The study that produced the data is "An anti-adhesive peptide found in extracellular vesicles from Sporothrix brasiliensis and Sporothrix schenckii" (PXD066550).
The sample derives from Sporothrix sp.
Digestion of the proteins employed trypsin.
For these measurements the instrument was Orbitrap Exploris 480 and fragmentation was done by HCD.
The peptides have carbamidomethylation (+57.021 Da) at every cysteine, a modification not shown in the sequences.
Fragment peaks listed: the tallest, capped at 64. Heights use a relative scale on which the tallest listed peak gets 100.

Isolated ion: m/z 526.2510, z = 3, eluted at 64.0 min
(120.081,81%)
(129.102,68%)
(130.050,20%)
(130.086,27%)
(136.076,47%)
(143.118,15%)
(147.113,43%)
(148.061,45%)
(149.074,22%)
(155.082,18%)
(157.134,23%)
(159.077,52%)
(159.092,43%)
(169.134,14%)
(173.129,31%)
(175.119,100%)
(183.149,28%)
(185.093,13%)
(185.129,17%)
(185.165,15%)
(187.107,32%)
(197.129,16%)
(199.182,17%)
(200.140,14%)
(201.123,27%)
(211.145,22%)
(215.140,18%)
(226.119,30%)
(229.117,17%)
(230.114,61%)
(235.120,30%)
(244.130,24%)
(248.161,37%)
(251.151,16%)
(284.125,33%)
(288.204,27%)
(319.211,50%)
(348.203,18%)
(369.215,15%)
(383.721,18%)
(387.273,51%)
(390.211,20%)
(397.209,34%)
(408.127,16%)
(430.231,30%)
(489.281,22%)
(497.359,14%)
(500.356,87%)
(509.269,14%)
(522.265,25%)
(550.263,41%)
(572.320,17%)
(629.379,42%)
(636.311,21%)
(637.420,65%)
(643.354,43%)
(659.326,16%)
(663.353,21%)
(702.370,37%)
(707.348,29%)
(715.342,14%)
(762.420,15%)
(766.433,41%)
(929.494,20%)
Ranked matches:
#1 MQSDWYHNVLQR - more likely than not
Annotated peaks: 136.076: immonium Y, 159.092: immonium W, 175.119: y1, 383.721: y6++, 629.379: y5, 659.326: y10++, 766.433: y6, 929.494: y7